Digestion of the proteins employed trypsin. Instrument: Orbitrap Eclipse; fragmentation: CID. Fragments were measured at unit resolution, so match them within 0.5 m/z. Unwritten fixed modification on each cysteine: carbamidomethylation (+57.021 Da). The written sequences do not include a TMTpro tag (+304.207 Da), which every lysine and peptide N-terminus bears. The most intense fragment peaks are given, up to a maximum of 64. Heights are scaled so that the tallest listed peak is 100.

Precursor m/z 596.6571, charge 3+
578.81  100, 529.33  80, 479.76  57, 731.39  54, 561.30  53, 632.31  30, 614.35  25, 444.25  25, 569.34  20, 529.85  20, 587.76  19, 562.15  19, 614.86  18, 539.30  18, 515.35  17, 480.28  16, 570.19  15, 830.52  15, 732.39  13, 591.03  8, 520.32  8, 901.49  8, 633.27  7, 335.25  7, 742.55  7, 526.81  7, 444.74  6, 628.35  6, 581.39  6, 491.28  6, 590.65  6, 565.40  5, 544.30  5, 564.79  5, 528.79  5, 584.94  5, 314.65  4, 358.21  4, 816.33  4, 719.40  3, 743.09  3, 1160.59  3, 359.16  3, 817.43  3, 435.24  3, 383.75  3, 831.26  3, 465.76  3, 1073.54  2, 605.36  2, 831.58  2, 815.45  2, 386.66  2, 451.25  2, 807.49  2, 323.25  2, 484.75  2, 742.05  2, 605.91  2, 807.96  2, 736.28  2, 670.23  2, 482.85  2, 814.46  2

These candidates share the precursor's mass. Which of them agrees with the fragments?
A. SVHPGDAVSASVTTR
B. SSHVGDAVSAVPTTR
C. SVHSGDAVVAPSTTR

SVHSGDAVVAPSTTR (C). Counting the matched b and y ions gives 6 for A, 11 for B and 19 for C.

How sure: 0.99
Labelled peaks: b3(2+) (314.65); b5(2+) (386.66); b6(2+) (444.25); y9(2+) (451.25); b7(2+) (479.76); b2 (491.28); b8(2+) (529.33); y5-17 (544.30); y5 (561.30); y5+i (562.15); b9(2+) (578.81); precursor-18(3+) (591.03); b10(2+) or y6-18 (614.35); b3 (628.35); y6 (632.31); y6+i (633.27); y7 (731.39); y7+i (732.39); b14(2+) (807.49); y8 (830.52); y9 (901.49); y11 (1073.54); y12 (1160.59)